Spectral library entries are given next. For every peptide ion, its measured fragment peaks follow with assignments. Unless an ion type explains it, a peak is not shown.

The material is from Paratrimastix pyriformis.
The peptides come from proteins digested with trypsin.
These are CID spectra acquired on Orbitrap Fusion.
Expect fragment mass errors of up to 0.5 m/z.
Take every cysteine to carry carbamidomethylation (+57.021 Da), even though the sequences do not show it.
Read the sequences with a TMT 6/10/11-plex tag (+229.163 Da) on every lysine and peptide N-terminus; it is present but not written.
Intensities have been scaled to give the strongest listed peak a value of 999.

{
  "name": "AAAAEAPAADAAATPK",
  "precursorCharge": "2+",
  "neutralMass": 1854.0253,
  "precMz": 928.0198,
  "ms2": {"1412.78": [180, "y13"], "1382.76": [305, "b14"], "1341.73": [151, "y12"], "1212.79": [255, "y11"], "1142.83": [158, "y10 M+1"], "1141.69": [636, "y10"], "1123.69": [78, "y10-H2O"], "1069.75": [78, "b10 M+1"], "1068.69": [214, "b10"], "973.60": [80, "y8"], "953.60": [89, "b9"], "919.16": [303, "parent-H2O++"], "902.38": [106, "y7"], "787.55": [352, "y6"], "714.39": [999, "b6"], "645.40": [166, "y4"], "644.23": [150, "b5 M+1"], "643.31": [929, "b5"], "574.42": [124, "y3"], "514.27": [114, "b4"], "474.29": [140, "y2 M+1"], "473.36": [588, "y2"], "443.42": [91, "b3"], "376.22": [93, "y1"], "372.14": [95, "b2"]}
}
Estimated probability: 0.99

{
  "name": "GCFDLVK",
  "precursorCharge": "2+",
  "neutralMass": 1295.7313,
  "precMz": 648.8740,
  "ms2": {"1010.55": [56, "y6"], "921.56": [262, "b6"], "893.61": [50, "a6"], "850.50": [97, "y5"], "822.52": [176, "b5"], "709.35": [999, "b4"], "703.41": [134, "y4"], "640.03": [279, "parent-H2O++"], "594.37": [71, "b3"], "589.36": [58, "y3 M+1"], "588.32": [797, "y3"], "566.21": [70, "a3"], "475.29": [155, "y2"], "447.19": [98, "b2"], "419.21": [45, "a2"], "376.35": [369, "y1"]}
}
Estimated probability: 0.99